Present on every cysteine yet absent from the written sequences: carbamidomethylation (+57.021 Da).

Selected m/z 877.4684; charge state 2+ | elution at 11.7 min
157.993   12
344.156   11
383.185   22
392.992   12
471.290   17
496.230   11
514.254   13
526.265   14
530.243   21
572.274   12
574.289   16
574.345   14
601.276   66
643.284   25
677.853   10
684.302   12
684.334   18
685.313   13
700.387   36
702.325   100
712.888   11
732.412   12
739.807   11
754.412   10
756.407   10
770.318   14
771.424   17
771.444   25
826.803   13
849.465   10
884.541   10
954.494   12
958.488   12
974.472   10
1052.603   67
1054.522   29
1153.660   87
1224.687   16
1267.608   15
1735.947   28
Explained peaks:
383.19	b4-H2O+
471.29	y5+
530.24	b5+
601.28	b6+
700.39	y7+
702.33	b7+
712.89	y15++
754.41	y8-NH3+
771.42	y8+
1052.60	y11+
1054.52	b11+
1153.66	y12+
1224.69	y13+
Putative peptide: DITAEATPALAQTLPGGK
Assignment confidence: 0.90
Theoretical neutral mass: 1752.9258 Da; Precursor error: -2.0 ppm; Intensity explained: 57%; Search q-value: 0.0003; Source protein: A-kinase anchor protein 12 (Akap12, Q9WTQ5); Protein positions: 920-937; Measured neutral mass: 1752.922 Da; Residues whose order the peaks leave open: D1-T3, A4-E5, P8-L10, Q12-T13, L14-K18

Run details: The sample was taken from Mus musculus. Peptides were generated by digestion with trypsin. Mass spectrometer used: timsTOF Pro.